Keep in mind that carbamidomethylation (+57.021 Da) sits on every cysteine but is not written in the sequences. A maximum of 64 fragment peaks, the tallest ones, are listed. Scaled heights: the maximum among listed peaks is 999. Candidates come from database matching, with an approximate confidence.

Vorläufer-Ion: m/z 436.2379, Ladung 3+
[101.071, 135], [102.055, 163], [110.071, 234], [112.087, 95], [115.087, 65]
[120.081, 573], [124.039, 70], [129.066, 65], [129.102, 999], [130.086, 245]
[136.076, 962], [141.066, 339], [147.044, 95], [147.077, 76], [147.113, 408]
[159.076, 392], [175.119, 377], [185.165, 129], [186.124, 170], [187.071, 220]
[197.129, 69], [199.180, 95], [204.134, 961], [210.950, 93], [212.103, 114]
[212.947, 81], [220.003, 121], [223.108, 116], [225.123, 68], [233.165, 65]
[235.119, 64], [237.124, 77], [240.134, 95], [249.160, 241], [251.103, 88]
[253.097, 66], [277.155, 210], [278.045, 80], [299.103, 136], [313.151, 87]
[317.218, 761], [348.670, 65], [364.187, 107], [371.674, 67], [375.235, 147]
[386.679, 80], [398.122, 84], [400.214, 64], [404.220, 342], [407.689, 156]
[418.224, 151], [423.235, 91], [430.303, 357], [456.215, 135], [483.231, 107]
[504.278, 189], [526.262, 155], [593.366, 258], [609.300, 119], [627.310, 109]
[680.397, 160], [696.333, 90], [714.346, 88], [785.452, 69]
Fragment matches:
* 102.055 = E immonium
* 129.102 = y1-H2O+
* 130.086 = y1-NH3+
* 136.076 = Y immonium
* 147.113 = y1+
* 159.076 = a2+
* 186.124 = y2-H2O+
* 187.071 = b2+
* 204.134 = y2+
* 212.103 = int(PN)
* 223.108 = int(SY-CO)
* 249.160 = int(YI-CO)
* 251.103 = int(SY)
* 277.155 = int(YI)
* 313.151 = int(PNT)
* 317.218 = y3+
* 348.670 = b7-H2O++
* 364.187 = int(SYI)
* 430.303 = y4+
* 526.262 = b5+
* 593.366 = y5+
* 609.300 = b6-H2O+
* 627.310 = b6+
* 680.397 = y6+
* 696.333 = b7-H2O+
* 714.346 = b7+
Possible identities:
#1 GEKPNTSYIIGK, very strong, 99%
Monoisotopic mass: 1305.6929 Da; Mass error: -0.8 ppm; Share of listed intensity explained: 60%; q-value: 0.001; Protein: Complement C3 (C3, P01027); Location: 1613-1624; Taxon: Mus musculus; Precursor neutral mass: 1305.692 Da; Residues the ladder does not order: G1-E2, K3-N5

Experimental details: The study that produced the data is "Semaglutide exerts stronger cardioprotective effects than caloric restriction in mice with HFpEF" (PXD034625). Sample origin: Mus musculus. Sample details: material: blood plasma. Digestion of the proteins employed trypsin. Peptide fragmentation: HCD.